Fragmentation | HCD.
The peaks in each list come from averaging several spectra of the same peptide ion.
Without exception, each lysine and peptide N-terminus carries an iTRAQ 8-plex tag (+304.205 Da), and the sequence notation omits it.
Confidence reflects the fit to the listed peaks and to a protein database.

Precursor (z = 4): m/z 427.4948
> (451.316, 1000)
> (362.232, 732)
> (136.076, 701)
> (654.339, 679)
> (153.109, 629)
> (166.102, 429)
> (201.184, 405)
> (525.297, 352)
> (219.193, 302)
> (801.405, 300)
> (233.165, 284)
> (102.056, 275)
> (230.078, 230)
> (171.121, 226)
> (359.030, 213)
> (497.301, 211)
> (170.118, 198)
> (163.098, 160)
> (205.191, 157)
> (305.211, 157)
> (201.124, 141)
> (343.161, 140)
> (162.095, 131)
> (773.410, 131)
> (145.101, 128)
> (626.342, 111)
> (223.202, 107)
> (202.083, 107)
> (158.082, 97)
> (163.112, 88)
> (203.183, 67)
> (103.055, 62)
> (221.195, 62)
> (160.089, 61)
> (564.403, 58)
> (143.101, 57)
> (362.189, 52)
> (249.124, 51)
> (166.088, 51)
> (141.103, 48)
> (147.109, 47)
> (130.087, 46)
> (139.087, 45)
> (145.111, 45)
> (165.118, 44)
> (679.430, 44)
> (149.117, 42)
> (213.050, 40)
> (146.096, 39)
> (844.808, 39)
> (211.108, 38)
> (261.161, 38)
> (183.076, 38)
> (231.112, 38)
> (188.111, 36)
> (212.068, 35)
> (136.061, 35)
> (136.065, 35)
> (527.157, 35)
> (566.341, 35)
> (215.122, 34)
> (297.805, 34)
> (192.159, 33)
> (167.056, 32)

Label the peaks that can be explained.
{"451.316": "y1 +K", "564.403": "y2 +I", "679.430": "y3 +D", "362.232": "b1 +G", "525.297": "b2 +Y", "654.339": "b3 +E", "801.405": "b4 +F", "497.301": "a2", "626.342": "a3", "773.410": "a4", "202.083": "int(ND-CO)", "230.078": "int(ND)", "233.165": "int(FI-CO)", "261.161": "int(FI)", "343.161": "int(IND)", "102.056": "E immonium", "136.076": "Y immonium", "305.211": "cleaved tag"}

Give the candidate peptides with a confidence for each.
GYEFINDIK
How sure: very strong, 99%

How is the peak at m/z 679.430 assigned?
m/z 679.430, ion y3, the last 3 residues (DIK), charge 1+.

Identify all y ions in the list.
y1, y2 and y3.

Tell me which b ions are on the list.
b1, b2, b3 and b4.